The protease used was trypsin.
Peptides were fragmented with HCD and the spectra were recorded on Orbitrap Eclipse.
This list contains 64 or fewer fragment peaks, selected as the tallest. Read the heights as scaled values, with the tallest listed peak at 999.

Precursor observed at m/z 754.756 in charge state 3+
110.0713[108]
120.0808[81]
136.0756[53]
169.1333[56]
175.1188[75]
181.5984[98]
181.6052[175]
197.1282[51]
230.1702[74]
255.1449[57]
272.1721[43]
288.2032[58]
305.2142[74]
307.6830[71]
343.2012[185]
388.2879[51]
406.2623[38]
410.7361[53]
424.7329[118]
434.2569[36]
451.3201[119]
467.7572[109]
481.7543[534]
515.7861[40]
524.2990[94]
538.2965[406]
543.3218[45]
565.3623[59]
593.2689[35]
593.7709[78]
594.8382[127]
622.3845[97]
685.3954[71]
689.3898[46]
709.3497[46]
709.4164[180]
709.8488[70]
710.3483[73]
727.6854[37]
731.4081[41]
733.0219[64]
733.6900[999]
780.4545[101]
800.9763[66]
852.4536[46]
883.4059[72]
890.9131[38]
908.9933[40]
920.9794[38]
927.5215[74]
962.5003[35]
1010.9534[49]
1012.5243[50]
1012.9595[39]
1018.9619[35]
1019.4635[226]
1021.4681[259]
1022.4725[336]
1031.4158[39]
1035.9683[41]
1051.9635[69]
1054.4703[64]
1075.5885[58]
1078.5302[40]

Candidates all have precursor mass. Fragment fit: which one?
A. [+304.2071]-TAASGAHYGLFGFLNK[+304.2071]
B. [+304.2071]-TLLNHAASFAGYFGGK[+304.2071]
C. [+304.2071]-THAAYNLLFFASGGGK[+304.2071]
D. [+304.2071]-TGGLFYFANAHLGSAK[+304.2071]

Best fit: C
Ion matches (b and y): 3 for A, 3 for B, 17 for C and 3 for D.

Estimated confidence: almost certain
Annotation: 110.07 = imm(H) | 120.08 = imm(F) | 136.08 = imm(Y) | 305.21 = cleaved tag | 307.68 = b3 2+ | 343.20 = b4 2+ | 406.26 = b1 | 424.73 = b5 2+ | 451.32 = y1 | 481.75 = b6 2+ | 538.30 = b7 2+ | 543.32 = b2 | 565.36 = y3 | 594.84 = b8 2+ | 622.38 = y4 | 685.40 = b4 | 709.42 = y5 | 780.45 = y6 | 927.52 = y7 | 962.50 = b6 | 1075.59 = b7